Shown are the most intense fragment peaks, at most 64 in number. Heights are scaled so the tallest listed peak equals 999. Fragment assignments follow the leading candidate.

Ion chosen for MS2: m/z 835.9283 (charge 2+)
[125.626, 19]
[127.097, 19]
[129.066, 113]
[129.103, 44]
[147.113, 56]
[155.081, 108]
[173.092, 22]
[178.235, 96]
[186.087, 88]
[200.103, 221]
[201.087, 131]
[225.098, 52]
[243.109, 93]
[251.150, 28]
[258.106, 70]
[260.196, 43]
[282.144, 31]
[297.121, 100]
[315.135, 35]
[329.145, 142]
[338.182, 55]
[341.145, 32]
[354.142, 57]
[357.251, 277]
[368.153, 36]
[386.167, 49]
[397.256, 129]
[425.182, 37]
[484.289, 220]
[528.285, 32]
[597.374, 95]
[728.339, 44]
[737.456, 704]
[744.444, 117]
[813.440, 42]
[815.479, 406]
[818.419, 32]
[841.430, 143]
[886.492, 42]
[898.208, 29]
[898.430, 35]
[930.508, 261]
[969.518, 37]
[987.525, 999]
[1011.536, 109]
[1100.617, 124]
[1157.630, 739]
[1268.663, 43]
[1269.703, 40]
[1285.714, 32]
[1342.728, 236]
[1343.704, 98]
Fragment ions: 129.066 [b2], 129.103 [y1-H2O], 147.113 [y1], 173.092 [int(AE-CO)], 186.087 [int(GQ)], 200.103 [b3], 201.087 [int(AE)], 225.098 [int(SH)], 243.109 [int(GQG)], 251.150 [int(HI)], 258.106 [int(AEG)], 260.196 [y2], 329.145 [b4], 338.182 [int(LSH)], 368.153 [b5-H2O], 386.167 [b5], 397.256 [y3], 484.289 [y4], 597.374 [y5], 744.444 [y6], 815.479 [y7], 930.508 [y8], 969.518 [y9-H2O], 987.525 [y9], 1100.617 [y10], 1157.630 [y11], 1268.663 [y12-NH3], 1342.728 [y13]
Best candidate: GAAEGQGLGN[+0.9840]AFLSHIK [near certain]
Mods: deamidation on N10 | Intensity explained: 68% | Bonds covered: 15 of 16 | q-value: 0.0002 | Neutral mass: 1669.842 Da | Order taken from the database: G1-A2

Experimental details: Species listed for the study: Spodoptera frugiperda and Trichoplusia ni. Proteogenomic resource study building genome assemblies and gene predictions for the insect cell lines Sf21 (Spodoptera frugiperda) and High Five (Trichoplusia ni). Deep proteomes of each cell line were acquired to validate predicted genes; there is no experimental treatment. Sample details: strain: High Five; material: cells; extract: tryptic peptides, high pH reversed-phase prefractionated; method: MaxQuant Andromeda peak list, HCD FTMS. The digest was prepared with trypsin. Fragment peaks have been charge-reduced to 1+ wherever their charge could be determined.